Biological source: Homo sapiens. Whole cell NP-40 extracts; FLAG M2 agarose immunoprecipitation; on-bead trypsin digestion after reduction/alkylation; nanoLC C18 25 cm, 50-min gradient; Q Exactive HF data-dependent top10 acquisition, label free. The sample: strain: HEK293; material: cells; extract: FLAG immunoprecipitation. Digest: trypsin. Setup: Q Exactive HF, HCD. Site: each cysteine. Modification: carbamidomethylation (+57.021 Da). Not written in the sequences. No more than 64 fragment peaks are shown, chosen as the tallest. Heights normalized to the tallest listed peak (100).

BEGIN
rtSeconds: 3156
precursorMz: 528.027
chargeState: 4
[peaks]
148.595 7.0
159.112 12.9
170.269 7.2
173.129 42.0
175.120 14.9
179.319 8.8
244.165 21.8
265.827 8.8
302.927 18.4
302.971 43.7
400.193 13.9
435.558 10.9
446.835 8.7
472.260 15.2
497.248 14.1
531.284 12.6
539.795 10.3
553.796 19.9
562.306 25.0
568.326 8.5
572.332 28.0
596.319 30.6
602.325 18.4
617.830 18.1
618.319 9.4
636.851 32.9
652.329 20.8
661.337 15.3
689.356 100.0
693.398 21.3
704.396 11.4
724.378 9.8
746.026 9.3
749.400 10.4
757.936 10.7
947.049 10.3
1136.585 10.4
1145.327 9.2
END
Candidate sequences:
1. KSERLELSYQSVSAENLR 90%
PTMs: none
Intensity explained: 34%
Bond coverage: 8 of 17
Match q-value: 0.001
Protein match: Protein Daple (CCDC88C, Q9P219)
Position in protein: 753-770
Taxon: Homo sapiens
Observed mass: 2108.079 Da
Order not fixed by the main ion series: K1-S8, E15-L17
Fragment annotation: 175.120 y1 | 472.260 b8^2 | 531.284 y4 | 553.796 b9^2 | 602.325 y5 | 617.830 b10^2 | 652.329 b11-H2O^2 | 661.337 b11^2 | 689.356 y6